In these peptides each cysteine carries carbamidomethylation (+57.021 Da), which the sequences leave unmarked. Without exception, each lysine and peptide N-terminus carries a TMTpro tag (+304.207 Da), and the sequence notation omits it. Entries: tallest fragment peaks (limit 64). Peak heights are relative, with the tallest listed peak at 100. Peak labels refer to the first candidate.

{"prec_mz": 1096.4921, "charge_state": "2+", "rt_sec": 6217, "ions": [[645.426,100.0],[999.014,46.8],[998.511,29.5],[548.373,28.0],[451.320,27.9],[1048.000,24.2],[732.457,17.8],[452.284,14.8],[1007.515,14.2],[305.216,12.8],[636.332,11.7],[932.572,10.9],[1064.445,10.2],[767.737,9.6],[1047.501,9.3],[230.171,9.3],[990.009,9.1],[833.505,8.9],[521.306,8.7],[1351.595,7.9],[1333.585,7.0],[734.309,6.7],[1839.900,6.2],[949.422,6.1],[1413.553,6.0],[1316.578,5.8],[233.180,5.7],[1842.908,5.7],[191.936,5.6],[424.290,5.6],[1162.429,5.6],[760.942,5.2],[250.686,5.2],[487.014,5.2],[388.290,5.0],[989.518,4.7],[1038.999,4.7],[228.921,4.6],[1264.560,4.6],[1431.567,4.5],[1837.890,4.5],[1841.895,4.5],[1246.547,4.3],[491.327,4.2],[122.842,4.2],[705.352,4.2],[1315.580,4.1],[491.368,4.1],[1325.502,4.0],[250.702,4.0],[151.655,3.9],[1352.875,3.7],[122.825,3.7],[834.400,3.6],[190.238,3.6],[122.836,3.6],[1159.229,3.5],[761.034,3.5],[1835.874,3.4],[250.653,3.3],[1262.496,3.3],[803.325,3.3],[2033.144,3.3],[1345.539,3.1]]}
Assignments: 305.216 whole tag, 424.290 a1+, 451.320 y1+, 452.284 b1+, 521.306 b2-H3PO4+, 548.373 y2+, 636.332 b3-H3PO4+, 645.426 y3+, 732.457 y4+, 734.309 b3+, 803.325 b4-H3PO4+, 833.505 y5+, 932.572 y6+, 1047.501 p-H3PO4++, 1162.429 b7-H3PO4+
Proposed peptide: FS[Phospho]DS[Phospho]EDDVTSPPK (near certain, 99%)
Mods: phosphorylation on S2 and phosphorylation on S4
Formula: C76[13C]14H142N16[15N]4O38P2
Error: +3.5 ppm
Share of listed intensity explained: 44%
Bonds covered: 8 of 12
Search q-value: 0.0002
Source protein: RNA exonuclease 1 homolog (Rexo1, Q7TT28)
Position in protein: 276-288
Order taken from the database: S2-D3, S4-D7

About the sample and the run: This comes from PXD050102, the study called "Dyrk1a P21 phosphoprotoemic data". Species: Mus musculus. Conditions of this sample: material: whole brain; time: postnatal day 21; extract: phosphopeptide immunoaffinity enrichment. For digestion, trypsin was used. Spectra were acquired by HCD fragmentation; the instrument was Orbitrap Fusion.